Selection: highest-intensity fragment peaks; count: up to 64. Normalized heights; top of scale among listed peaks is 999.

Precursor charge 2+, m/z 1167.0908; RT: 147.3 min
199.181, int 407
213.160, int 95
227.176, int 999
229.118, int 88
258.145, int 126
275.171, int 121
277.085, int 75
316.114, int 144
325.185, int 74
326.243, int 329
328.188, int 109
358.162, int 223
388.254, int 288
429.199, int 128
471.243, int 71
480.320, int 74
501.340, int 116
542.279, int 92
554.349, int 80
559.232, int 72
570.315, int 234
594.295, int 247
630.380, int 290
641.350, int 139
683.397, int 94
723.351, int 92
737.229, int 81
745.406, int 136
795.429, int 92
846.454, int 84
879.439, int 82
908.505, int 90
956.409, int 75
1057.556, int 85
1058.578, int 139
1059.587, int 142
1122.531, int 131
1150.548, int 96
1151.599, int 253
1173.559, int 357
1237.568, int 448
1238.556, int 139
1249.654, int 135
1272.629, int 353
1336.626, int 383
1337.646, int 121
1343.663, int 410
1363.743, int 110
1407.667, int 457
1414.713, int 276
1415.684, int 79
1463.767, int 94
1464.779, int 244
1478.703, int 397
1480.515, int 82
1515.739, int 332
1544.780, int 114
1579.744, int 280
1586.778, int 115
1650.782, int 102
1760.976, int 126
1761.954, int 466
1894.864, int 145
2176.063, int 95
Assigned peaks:
227.176,b2
1407.667,y12
1237.568,y10
1343.663,y12-CH4SO
199.181,a2
1478.703,y13
1336.626,y11
1173.559,y10-CH4SO
1272.629,y11-CH4SO
1515.739,y14-CH4SO
326.243,b3
630.380,y5
388.254,y3
1579.744,y14
358.162,int(LDE)
1894.864,y17
316.114,int(DEA)
745.406,y6
1122.531,y9
429.199,int(LDEA)
258.145,y2-NH3
275.171,y2
501.340,y4
1586.778,y15-CH4SO
328.188,int(VLD)
1650.782,y15
213.160,int(LV)
683.397,b6
908.505,b9-H2O
229.118,int(LD)
846.454,y7
554.349,b5
277.085,int(M(+15.99)E)
471.243,int(DELI)
Proposed peptide: ILVLDEATAAVDM(+15.99)ETDELIQK
Assignment confidence: firm, 99%
PTMs: oxidation on M13; Molecular formula: C100H169N23O38S; Monoisotopic mass: 2332.1720 Da; Precursor error: -2.1 ppm; Cleavages seen: 17 of 20; Measured neutral mass: 2332.167 Da

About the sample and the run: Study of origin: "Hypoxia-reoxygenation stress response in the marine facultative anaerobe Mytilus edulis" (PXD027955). Source species: Mytilus edulis. The peptides come from proteins digested with trypsin. The instrument used was Q Exactive.